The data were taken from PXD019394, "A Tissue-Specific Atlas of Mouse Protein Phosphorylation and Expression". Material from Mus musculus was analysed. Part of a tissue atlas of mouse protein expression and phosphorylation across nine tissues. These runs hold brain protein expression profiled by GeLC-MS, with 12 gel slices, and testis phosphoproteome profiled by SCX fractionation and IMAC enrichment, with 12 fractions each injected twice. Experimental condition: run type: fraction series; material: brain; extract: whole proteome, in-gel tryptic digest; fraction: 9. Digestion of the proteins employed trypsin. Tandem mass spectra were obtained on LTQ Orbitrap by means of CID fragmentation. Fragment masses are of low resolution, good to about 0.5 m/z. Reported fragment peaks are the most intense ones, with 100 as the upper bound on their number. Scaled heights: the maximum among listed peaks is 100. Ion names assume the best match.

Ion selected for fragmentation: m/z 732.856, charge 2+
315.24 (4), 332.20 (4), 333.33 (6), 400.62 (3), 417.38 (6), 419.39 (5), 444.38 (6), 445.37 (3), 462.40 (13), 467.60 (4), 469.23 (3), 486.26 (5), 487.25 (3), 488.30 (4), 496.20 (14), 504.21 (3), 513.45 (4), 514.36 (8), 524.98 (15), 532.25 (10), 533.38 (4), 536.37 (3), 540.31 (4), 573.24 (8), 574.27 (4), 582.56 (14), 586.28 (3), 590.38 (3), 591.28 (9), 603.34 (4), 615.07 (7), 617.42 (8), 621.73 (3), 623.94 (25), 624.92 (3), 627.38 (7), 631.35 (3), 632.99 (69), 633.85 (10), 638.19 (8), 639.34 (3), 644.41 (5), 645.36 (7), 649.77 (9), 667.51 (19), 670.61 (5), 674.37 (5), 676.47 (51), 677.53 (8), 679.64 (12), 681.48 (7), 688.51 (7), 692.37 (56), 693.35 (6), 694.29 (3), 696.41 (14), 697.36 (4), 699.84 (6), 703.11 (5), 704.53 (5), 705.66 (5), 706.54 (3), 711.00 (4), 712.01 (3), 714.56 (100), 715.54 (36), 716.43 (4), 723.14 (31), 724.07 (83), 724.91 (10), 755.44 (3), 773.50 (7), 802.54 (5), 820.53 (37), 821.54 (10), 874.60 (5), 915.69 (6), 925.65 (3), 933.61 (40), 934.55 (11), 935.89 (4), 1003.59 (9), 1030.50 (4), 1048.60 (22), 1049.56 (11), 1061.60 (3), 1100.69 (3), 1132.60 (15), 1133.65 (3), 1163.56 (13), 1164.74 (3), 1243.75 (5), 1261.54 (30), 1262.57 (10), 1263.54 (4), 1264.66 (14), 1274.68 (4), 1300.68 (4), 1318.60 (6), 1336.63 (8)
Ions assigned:
333.33 y3 +EGK
462.40 y4 +E
591.28 y5 +E
692.37 y6 +T
820.53 y7 +K
933.61 y8 +L
1048.60 y9 +D
524.98 y9^2+
1163.56 y10 +D
582.56 y10^2+
1264.66 y11 +T
632.99 y11^2+
676.47 y12^2+ +S
417.38 b4
532.25 b5 +D
645.36 b6 +L
773.50 b7 +K
874.60 b8 +T
1003.59 b9 +E
1132.60 b10 +E
1261.54 b11 +E
1318.60 b12 +G
315.24 y3-H2O
674.37 y6-H2O
802.54 y7-H2O
1030.50 y9-H2O
623.94 y11-H2O^2+
667.51 y12-H2O^2+
514.36 b5-H2O
627.38 b6-H2O
755.44 b7-H2O
1300.68 b12-H2O
504.21 a5
617.42 a6
724.07 precursor-H2O^2+
533.38 b5 isotope
693.35 y6 isotope
821.54 y7 isotope
934.55 y8 isotope
1049.56 y9 isotope
1133.65 b10 isotope
1164.74 y10 isotope
1262.57 b11 isotope
Match: LSTDDLKTEEEGK
Estimated probability: 99%
Mods: none
Chemical formula: C60H101N15O27
Calculated monoisotopic mass: 1463.6991 Da
Matched intensity: 61%
Backbone bonds with an ion: 12 of 12
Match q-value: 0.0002
Protein's organism: Mus musculus
Measured neutral mass: 1463.697 Da